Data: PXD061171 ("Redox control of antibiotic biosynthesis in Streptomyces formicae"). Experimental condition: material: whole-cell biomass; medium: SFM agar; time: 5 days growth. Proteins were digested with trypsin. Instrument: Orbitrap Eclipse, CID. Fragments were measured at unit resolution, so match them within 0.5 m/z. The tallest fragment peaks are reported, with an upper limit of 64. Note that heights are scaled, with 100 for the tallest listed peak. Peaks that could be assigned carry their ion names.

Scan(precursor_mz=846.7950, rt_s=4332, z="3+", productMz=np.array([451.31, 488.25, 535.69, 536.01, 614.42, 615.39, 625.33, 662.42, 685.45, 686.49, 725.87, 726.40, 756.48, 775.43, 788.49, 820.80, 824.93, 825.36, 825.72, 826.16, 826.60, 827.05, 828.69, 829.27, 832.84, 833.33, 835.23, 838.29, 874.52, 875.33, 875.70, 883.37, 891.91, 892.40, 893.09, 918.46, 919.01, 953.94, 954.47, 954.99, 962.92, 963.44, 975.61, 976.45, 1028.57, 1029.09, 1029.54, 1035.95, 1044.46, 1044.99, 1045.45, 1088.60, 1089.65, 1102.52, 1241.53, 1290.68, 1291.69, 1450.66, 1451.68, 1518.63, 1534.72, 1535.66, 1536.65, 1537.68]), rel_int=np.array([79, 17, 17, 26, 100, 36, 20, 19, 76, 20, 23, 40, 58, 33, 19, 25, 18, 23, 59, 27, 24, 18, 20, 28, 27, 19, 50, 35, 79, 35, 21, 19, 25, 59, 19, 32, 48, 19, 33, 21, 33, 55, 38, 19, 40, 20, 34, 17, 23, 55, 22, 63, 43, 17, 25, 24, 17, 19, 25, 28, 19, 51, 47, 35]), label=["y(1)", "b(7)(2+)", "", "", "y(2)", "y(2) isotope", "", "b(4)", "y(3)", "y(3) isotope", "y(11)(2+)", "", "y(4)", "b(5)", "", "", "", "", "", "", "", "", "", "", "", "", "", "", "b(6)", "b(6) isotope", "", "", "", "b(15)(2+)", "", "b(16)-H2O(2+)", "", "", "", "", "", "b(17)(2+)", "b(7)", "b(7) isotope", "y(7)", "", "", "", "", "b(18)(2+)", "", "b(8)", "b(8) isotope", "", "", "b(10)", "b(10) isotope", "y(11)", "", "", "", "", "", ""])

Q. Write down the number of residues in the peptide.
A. Its length is 19 residues.

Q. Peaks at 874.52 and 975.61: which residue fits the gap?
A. The spacing comes out at 101.09. That corresponds to threonine (T), residue mass 101.05.

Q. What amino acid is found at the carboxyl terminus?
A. Lysine (K)

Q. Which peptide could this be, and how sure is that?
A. (+304.21)-AQTGLVTLDSGYGNTAAYK(+304.21) - almost certain, 99%

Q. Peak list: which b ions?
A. b4, b5, b6, b7, b8, b10, b15, b17 and b18.

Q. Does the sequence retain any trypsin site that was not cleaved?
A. None.

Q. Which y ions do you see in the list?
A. y1, y2, y3, y4, y7 and y11.

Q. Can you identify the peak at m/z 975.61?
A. The peak at m/z 975.61 comes from b(7), that is, the first 7 residues (AQTGLVT), charge 1+.